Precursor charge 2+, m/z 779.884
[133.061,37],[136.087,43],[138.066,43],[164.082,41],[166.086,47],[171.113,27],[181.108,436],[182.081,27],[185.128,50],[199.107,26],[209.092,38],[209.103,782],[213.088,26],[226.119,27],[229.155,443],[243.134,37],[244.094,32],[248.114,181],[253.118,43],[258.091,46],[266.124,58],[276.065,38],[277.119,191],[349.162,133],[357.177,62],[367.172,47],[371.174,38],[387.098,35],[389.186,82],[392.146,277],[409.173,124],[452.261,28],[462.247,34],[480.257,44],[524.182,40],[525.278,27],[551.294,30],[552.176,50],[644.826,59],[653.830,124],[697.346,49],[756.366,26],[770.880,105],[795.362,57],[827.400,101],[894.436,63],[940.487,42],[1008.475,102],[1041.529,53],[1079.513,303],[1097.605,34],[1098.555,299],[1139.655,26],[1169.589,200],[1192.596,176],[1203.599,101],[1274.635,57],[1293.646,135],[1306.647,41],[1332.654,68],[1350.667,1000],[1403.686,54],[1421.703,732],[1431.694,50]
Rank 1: HAGTIANVREAADSF
Estimated confidence: 0.99
Not ruled out: -
Mods: none
Molecular formula: C66H103N21O23
Matched intensity: 64%
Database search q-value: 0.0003
Protein: Pyruvate kinase (pyk-1, B7WNA0)
Residues: 470-484
Organism: Caenorhabditis elegans
Measured neutral mass: 1557.753 Da
Labelled peaks:
[133.061,37] = ?,[136.087,43] = ?,[138.066,43] = ?,[164.082,41] = ?,[166.086,47] = y1,[171.113,27] = ?,[181.108,436] = a2,[182.081,27] = ?,[185.128,50] = internal-IA,[199.107,26] = ?,[209.092,38] = ?,[209.103,782] = b2,[213.088,26] = ?,[226.119,27] = ?,[229.155,443] = ?,[243.134,37] = ?,[244.094,32] = ?,[248.114,181] = b3-H2O,[253.118,43] = y2,[258.091,46] = ?,[266.124,58] = b3,[276.065,38] = ?,[277.119,191] = ?,[349.162,133] = b4-H2O,[357.177,62] = ?,[367.172,47] = b4,[371.174,38] = ?,[387.098,35] = ?,[389.186,82] = ?,[392.146,277] = ?,[409.173,124] = ?,[452.261,28] = a5,[462.247,34] = b5-H2O,[480.257,44] = b5,[524.182,40] = ?,[525.278,27] = b10²⁺,[551.294,30] = b6,[552.176,50] = ?,[644.826,59] = b13-H2O²⁺,[653.830,124] = b13²⁺,[697.346,49] = b14²⁺,[756.366,26] = ?,[770.880,105] = p-H2O²⁺,[795.362,57] = y7,[827.400,101] = ?,[894.436,63] = y8,[940.487,42] = ?,[1008.475,102] = y9,[1041.529,53] = ?,[1079.513,303] = y10,[1097.605,34] = ?,[1098.555,299] = ?,[1139.655,26] = ?,[1169.589,200] = ?,[1192.596,176] = y11,[1203.599,101] = ?,[1274.635,57] = ?,[1293.646,135] = y12,[1306.647,41] = b13,[1332.654,68] = y13-H2O,[1350.667,1000] = y13,[1403.686,54] = y14-H2O,[1421.703,732] = y14,[1431.694,50] = ?

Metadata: Sample: Caenorhabditis elegans. Conditions of this sample: strain: syp-4::ha(ie29); gfp::cosa-1(meIs8); genotype: HA-tagged SYP-4, GFP-tagged COSA-1; material: meiotic nuclei from germline; time: young adult (48 hours after L1); medium: peptone-enriched nematode growth medium with E. coli OP50; treatment: bait: anti-HA antibody (SYP-4::HA); extract: anti-HA immunoprecipitation, in-gel digestion. Cleavage enzyme: chymotrypsin.